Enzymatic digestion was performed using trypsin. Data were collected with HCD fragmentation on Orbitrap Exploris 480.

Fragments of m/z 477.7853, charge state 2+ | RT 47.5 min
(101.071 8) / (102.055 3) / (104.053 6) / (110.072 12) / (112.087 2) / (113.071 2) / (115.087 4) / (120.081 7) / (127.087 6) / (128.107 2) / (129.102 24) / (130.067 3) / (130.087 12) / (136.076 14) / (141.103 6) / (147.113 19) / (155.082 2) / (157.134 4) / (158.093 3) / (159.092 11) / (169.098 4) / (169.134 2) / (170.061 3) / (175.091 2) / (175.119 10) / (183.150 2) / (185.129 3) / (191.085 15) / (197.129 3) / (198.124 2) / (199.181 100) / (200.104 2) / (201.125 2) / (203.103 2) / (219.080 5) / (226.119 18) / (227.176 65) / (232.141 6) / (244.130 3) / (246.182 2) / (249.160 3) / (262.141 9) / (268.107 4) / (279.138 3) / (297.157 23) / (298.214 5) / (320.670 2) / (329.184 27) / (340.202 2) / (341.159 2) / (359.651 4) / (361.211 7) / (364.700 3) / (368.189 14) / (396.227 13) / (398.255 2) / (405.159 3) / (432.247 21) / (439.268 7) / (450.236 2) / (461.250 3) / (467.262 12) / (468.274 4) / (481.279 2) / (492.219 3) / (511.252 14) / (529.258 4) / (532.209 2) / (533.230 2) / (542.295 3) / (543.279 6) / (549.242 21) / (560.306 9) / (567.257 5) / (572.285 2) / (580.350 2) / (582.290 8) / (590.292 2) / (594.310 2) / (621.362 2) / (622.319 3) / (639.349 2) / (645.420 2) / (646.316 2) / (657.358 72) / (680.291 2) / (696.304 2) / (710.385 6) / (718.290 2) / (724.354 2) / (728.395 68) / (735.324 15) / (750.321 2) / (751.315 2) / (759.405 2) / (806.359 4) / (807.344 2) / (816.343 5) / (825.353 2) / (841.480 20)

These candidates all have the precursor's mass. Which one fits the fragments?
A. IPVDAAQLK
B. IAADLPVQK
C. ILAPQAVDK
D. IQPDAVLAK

ILAPQAVDK, labeled C.

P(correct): 0.99
Assigned peaks: y1 147.113 | y2 262.141 | y3 361.211 | y4 432.247 | y5 560.306 | y6 657.358 | y6^2 329.184 | y7 728.395 | y7^2 364.700 | y8 841.480 | b2 227.176 | b3 298.214 | y1-H2O 129.102 | y1-NH3 130.087 | y2-H2O 244.130 | y5-H2O 542.295 | y5-NH3 543.279 | y6-H2O 639.349 | y6-NH3^2 320.670 | y7-H2O 710.385 | a2 199.181 | internal AP-CO 141.103 | internal LA-CO 157.134 | internal AP 169.098 | internal LA 185.129 | internal PQ-CO 198.124 | internal QA 200.104 | internal PQ 226.119 | internal APQ 297.157 | internal PQAV 396.227 | internal PQAVD 511.252 | imm(Q) 101.071